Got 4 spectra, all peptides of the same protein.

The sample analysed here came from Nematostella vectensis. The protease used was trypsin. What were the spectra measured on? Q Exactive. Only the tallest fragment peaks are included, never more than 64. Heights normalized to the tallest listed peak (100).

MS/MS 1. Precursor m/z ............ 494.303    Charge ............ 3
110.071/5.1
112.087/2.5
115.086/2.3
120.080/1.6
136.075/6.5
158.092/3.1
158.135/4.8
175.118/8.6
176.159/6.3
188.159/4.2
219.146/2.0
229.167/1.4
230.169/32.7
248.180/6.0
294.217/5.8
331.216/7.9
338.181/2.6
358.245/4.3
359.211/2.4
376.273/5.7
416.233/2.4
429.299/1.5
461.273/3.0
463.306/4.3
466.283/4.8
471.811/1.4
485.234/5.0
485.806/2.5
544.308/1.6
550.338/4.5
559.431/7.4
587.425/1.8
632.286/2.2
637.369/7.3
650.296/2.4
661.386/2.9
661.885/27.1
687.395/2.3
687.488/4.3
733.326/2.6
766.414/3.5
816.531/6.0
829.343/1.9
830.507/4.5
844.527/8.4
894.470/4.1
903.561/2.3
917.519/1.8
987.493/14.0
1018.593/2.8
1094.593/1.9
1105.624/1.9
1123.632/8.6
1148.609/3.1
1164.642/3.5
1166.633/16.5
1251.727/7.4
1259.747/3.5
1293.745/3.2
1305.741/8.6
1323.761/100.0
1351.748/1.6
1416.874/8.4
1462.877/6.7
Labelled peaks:
m/z 376.273: y1
m/z 463.306: y2
m/z 550.338: y3
m/z 637.369: y4
m/z 766.414: y5
m/z 894.470: y6
m/z 587.425: b1
m/z 294.217: b1^2
m/z 358.245: b2^2
m/z 844.527: b3
m/z 466.283: b4^2
m/z 1018.593: b5
m/z 1105.624: b6
m/z 544.308: b6-18^2
m/z 559.431: a1
m/z 687.488: a2
m/z 816.531: a3
m/z 230.169: tag ion
Best candidate: [+229.1629]-K[+229.1629]QESSSK[+229.1629] [firm, 99%]

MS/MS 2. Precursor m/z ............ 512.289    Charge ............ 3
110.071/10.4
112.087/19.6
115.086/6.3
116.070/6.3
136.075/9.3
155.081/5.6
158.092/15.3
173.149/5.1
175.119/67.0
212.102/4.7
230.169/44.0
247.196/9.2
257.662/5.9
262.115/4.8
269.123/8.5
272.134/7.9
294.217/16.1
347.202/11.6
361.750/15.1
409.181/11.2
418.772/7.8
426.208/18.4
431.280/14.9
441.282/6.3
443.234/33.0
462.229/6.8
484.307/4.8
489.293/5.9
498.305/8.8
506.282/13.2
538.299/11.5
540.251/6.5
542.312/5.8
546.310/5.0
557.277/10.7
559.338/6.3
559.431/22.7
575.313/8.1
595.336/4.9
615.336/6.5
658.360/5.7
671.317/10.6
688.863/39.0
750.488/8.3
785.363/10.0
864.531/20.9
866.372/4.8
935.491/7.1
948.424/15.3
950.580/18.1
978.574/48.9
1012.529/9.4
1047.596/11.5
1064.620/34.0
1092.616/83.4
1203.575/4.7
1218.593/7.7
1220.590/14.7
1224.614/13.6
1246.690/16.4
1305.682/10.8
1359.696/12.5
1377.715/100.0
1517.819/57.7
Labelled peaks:
m/z 175.119: y1
m/z 443.234: y4
m/z 557.277: y5
m/z 671.317: y6
m/z 785.363: y7
m/z 948.424: y8
m/z 294.217: b1^2
m/z 750.488: b2
m/z 864.531: b3
m/z 978.574: b4
m/z 1092.616: b5
m/z 595.336: b6^2
m/z 1246.690: b7
m/z 158.092: y1-17
m/z 272.134: y2-17
m/z 426.208: y4-17
m/z 540.251: y5-17
m/z 538.299: b5-17^2
m/z 615.336: b7-17^2
m/z 559.431: a1
m/z 950.580: a4
m/z 1064.620: a5
m/z 506.282: parent-18^3
m/z 155.081: internal-PG
m/z 212.102: internal-NP
m/z 269.123: internal-NPG
m/z 112.087: imm(R-17)
m/z 136.075: imm(Y)
m/z 230.169: tag ion
Best candidate: [+229.1629]-K[+229.1629]YNNNPGNR [firm, 99%]

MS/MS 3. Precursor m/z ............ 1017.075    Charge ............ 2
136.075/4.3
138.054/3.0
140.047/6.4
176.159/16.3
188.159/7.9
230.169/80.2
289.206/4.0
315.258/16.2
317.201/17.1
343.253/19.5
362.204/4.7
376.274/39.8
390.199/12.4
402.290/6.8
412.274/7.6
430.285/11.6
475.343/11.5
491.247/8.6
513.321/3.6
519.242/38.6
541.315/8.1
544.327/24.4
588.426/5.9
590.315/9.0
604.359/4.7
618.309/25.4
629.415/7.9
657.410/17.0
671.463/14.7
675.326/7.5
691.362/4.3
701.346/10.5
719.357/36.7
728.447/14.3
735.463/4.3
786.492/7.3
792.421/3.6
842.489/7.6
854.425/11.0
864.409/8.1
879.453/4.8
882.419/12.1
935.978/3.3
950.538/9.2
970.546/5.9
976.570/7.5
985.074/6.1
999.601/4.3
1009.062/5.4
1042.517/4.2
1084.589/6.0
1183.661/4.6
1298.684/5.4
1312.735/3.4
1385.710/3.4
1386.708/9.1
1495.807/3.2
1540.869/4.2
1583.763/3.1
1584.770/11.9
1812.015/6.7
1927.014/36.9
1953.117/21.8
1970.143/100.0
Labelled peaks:
m/z 376.274: y1
m/z 475.343: y2
m/z 588.426: y3
m/z 735.463: y4
m/z 317.201: b1
m/z 430.285: b2
m/z 544.327: b3
m/z 657.410: b4
m/z 728.447: b5
m/z 842.489: b6
m/z 970.546: b7
m/z 1084.589: b8
m/z 1183.661: b9
m/z 1298.684: b10
m/z 671.463: y4-64
m/z 786.492: y5-64
m/z 999.601: y7-64
m/z 1312.735: y10-64
m/z 412.274: b2-18
m/z 289.206: a1
m/z 402.290: a2
m/z 629.415: a4
m/z 985.074: parent-64^2
m/z 230.169: tag ion
Best candidate: [+229.1629]-SINLANQNVDM[+15.9949]LVK[+229.1629] [firm, 99%]

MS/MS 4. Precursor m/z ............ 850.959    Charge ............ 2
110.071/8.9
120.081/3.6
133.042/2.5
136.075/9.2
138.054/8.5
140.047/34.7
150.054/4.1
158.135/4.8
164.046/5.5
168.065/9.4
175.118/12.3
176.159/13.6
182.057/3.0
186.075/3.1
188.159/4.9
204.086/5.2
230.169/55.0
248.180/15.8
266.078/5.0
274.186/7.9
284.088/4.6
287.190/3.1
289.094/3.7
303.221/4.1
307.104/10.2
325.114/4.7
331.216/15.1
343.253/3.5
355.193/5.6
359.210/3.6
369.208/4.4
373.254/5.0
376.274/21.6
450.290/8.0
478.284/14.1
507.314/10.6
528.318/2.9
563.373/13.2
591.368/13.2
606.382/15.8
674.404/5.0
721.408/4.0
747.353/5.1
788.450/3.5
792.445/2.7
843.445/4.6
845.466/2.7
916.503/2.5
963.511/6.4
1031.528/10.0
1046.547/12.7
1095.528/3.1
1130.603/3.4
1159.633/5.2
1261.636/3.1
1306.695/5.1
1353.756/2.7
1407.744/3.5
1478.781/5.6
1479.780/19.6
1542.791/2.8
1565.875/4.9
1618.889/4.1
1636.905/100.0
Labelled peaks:
m/z 376.274: y1
m/z 507.314: y2
m/z 606.382: y3
m/z 721.408: y4
m/z 792.445: y5
m/z 963.511: y7
m/z 331.216: b1
m/z 478.284: b2
m/z 591.368: b3
m/z 1095.528: b8
m/z 1046.547: y8-64
m/z 1159.633: y9-64
m/z 1306.695: y10-64
m/z 674.404: b4-64
m/z 788.450: b5-64
m/z 845.466: b6-64
m/z 916.503: b7-64
m/z 1031.528: b8-64
m/z 1130.603: b9-64
m/z 1261.636: b10-64
m/z 303.221: a1
m/z 450.290: a2
m/z 563.373: a3
m/z 120.081: imm(F)
m/z 230.169: tag ion
Best candidate: [+229.1629]-TFIM[+15.9949]NGADVMK[+229.1629] [firm, 99%]

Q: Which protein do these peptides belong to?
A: Matrin-type domain-containing protein (NEMVEDRAFT_v1g238693, A7RJ77).

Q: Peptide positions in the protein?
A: KYNNNPGNR (286-294), SINLANQNVDMLVK (395-408), KQESSSK (541-547), TFIMNGADVMK (659-669).

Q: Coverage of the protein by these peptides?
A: The peptides cover 41 of the 925 residues, i.e. 4%.